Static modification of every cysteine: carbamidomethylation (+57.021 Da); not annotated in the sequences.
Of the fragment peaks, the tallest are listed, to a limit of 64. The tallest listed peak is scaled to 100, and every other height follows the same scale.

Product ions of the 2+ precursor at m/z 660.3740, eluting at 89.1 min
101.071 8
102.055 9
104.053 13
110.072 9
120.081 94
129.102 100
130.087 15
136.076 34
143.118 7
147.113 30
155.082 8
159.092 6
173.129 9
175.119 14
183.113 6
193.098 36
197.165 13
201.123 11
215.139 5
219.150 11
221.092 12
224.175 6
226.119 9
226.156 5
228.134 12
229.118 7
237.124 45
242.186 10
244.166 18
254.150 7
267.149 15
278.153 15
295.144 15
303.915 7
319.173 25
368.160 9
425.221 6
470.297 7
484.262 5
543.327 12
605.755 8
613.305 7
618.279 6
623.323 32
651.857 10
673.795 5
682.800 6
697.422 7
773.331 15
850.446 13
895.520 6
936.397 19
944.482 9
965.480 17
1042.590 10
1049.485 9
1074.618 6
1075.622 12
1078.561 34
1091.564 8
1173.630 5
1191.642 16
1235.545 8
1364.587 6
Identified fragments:
104.053 → immonium M
120.081 → immonium F
129.102 → y1-H2O
130.087 → y1-NH3
147.113 → y1
224.175 → b2-H2O
242.186 → b2
278.153 → y2
425.221 → y3
470.297 → b4
623.323 → y5
651.857 → prec-NH3^2
697.422 → b6
850.446 → y7
895.520 → b8
965.480 → y8
1042.590 → b9
1078.561 → y9
1173.630 → b10
1191.642 → y10
Possible peptides:
1. KLLDNLPTFMK 99%
PTMs: none
Calculated monoisotopic mass: 1318.7319 Da
Mass error: +1.2 ppm
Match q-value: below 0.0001
From protein: Gasdermin-C2 (Gsdmc2, Q2KHK6)
Organism: Mus musculus
Measured neutral mass: 1318.733 Da
Order not shown by the fragments: N5-L6, P7-T8
Further peaks fit a co-eluting peptide: GYFFVEGELYCETHAR, 3+, precursor 659.96. Ions: y1 175.119, b2 221.092, b3 368.160, y4 484.262, y5 613.305, y6 773.331, y7 936.397, y8 1049.485, y10 1235.545, y11 1364.587

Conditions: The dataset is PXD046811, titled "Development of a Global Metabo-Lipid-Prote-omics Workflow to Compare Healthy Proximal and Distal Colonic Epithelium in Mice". Taxon: Mus musculus. Experimental condition: genotype: wild type; health: healthy. The protease used was trypsin. Mass spectrometer Q Exactive HF-X, fragmentation HCD.